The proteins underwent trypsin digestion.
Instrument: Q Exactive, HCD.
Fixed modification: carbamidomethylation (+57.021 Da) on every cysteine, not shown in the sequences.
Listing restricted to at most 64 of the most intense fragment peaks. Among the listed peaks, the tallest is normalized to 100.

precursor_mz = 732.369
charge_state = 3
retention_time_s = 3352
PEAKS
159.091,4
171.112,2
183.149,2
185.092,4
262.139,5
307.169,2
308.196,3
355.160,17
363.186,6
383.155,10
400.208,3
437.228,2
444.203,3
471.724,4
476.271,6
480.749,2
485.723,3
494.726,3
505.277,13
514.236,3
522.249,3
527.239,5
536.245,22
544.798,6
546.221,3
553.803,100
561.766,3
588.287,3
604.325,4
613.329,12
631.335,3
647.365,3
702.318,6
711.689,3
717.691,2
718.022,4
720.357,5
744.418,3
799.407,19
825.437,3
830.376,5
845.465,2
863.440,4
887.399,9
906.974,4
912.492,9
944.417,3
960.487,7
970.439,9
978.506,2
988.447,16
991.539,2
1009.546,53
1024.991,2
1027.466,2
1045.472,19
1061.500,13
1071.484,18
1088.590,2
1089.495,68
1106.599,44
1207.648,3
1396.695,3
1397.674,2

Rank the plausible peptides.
{"(-17.03)-QGDVYRQGTTPPIWHLTDK": "firm"}

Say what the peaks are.
y2	262.139
y3	363.186
y4	476.271
y5	613.329
y5²⁺	307.169
y6	799.407
y6²⁺	400.208
y7	912.492
y8	1009.546
y8²⁺	505.277
y9	1106.599
y9²⁺	553.803
y10	1207.648
y10²⁺	604.325
y14²⁺	825.437
y15²⁺	906.974
b4	383.155
b5	546.221
b6	702.318
b7	830.376
b8	887.399
b8²⁺	444.203
b9	988.447
b9²⁺	494.726
b10	1089.495
b13	1396.695
b18²⁺	1024.991
y8-H2O	991.539
y9-H2O	1088.590
y9-H2O²⁺	544.798
b9-H2O	970.439
b9-H2O²⁺	485.723
b10-H2O	1071.484
b10-H2O²⁺	536.245
a4	355.160
a10	1061.500
internal-PPI	308.196
internal-IWH	437.228
internal-PPIWH	631.335
internal-PIWHL	647.365
internal-PPIWHL	744.418
immonium W	159.091

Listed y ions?
y2, y3, y4, y5, y6, y7, y8, y9, y10, y14 and y15.

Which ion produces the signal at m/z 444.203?
The peak at m/z 444.203 is assigned to b8²⁺, which represents the first 8 residues (QGDVYRQG), charge 2+.